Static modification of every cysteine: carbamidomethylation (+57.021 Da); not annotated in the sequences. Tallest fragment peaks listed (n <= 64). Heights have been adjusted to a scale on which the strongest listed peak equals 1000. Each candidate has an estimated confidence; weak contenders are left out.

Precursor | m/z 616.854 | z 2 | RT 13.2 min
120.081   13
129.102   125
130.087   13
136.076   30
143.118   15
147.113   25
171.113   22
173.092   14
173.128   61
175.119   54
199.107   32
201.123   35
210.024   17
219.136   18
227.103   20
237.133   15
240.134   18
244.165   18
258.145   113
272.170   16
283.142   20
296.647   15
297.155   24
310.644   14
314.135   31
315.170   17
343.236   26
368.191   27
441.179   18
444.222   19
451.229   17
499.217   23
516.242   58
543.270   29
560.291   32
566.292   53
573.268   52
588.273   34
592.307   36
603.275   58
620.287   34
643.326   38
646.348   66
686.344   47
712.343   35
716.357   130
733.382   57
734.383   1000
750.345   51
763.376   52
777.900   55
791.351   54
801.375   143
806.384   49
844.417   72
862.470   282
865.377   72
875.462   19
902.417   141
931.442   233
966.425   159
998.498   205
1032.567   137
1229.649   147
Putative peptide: SIGIKPAGAAGYK
P(correct): 99%
Other possibilities: nothing close
Molecular formula: C56H93N15O16
Matched intensity: 40%
Measured neutral mass: 1231.693 Da
Order not shown by the fragments: S1-I2, P6-A7, G8-Y12
Assignments: y1 (147.113), y6 (566.292), y8 (734.383), y9 (862.470), b2 (201.123), b3 (258.145), y1-H2O (129.102), y1-NH3 (130.087), b3-H2O (240.134), a2 (173.128), internal PAGA (297.155), internal PAGAA (368.191), Imm-Y (136.076)

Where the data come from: Source species: Chlamydomonas reinhardtii. Conditions of this sample: material: cells, membrane-enriched pellet; treatment: control (UV-B blocked); time: 16 h; medium: High Salt Medium. Proteins were cut into peptides with trypsin. Mass spectrometer: Q Exactive HF.